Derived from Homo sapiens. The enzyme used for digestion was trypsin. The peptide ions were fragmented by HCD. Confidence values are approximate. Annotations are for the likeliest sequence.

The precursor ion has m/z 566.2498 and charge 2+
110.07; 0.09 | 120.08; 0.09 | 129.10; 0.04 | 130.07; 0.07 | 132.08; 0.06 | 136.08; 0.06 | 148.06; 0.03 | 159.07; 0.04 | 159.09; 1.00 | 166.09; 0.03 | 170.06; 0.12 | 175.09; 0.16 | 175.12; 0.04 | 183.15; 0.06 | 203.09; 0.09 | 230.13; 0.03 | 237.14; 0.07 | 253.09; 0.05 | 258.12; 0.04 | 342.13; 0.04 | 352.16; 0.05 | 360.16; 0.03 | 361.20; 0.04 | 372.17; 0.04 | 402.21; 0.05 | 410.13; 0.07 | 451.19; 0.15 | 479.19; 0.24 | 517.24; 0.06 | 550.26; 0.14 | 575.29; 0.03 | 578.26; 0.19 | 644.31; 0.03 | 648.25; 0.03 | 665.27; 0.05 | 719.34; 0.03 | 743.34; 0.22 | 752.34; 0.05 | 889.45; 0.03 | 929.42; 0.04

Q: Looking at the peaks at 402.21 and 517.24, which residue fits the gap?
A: The residue mass of aspartate (D) is 115.03, which matches the gap of 115.03.

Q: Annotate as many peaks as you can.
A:
m/z 110.07: imm H
m/z 120.08: imm F
m/z 159.09: imm W
m/z 166.09: y1
m/z 175.09: a2
m/z 203.09: b2
m/z 230.13: int AW-CO
m/z 237.14: int HV
m/z 253.09: int DH
m/z 258.12: int AW
m/z 342.13: int PED
m/z 352.16: int DHV
m/z 372.17: y6^2
m/z 402.21: y3
m/z 479.19: int PEDH
m/z 517.24: y4
m/z 578.26: int PEDHV
m/z 743.34: y6
m/z 929.42: y7

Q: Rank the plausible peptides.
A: MAWPEDHVF
Assignment confidence: 0.98

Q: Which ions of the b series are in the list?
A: b2.

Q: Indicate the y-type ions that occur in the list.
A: y1, y3, y4, y6 and y7.

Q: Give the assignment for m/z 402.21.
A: m/z 402.21 is identified as y3, representing the last 3 residues (HVF), charge 1+.

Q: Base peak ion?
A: The ion observed at m/z 159.09 is imm W. It represents the immonium ion of tryptophan.